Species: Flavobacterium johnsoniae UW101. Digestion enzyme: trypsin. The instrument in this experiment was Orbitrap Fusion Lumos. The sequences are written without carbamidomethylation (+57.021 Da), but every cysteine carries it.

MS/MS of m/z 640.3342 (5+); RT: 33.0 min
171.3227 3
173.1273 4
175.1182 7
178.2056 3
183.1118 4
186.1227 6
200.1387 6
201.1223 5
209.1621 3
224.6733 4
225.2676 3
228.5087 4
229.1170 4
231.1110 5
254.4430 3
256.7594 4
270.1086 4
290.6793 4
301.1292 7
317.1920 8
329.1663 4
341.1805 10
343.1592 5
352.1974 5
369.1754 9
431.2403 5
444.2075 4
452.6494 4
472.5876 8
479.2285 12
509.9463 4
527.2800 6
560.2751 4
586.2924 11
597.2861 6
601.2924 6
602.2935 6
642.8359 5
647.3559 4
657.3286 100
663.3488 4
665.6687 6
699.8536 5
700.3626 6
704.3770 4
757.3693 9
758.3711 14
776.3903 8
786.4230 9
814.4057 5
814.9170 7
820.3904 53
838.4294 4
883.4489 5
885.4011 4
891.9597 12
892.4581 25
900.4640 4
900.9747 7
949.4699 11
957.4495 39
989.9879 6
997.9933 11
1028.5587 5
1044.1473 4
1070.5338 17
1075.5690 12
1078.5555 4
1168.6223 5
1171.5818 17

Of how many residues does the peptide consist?
Residues: 29.

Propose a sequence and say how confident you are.
KAFGKDEISVKPN[+0.9840]GVLDNLTLHYPNEAAR (almost certain, 98%)

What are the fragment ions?
internal IS-CO = 173.1273 | y1+ = 175.1182 | b2-NH3+ = 183.1118 | internal GK = 186.1227 | b2+ = 200.1387 | internal IS = 201.1223 | internal LD = 229.1170 | internal PN[+0.9840]G = 270.1086 | internal HY = 301.1292 | y3+ = 317.1920 | y6++ = 329.1663 | internal KPN[+0.9840] = 341.1805 | internal LDN = 343.1592 | internal TLH = 352.1974 | internal PN[+0.9840]GV = 369.1754 | internal DNLT = 444.2075 | b13+++ = 472.5876 | y8++ = 479.2285 | y5+ = 560.2751 | y10++ = 586.2924 | internal PN[+0.9840]GVLD = 597.2861 | y11++ = 642.8359 | y6+ = 657.3286 | y18+++ = 665.6687 | y12++ = 699.8536 | y13++ = 757.3693 | b7+ = 776.3903 | b15++ = 786.4230 | y7+ = 820.3904 | y16-NH3++ = 883.4489 | y16++ = 891.9597 | y16++ M+1 = 892.4581 | y17++ = 949.4699 | y8+ = 957.4495 | y18++ = 997.9933 | y9+ = 1070.5338 | b10+ = 1075.5690 | y10+ = 1171.5818

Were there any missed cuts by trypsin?
2; cleavage was missed after K1 and K5.

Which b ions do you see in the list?
b2, b7, b10, b13 and b15.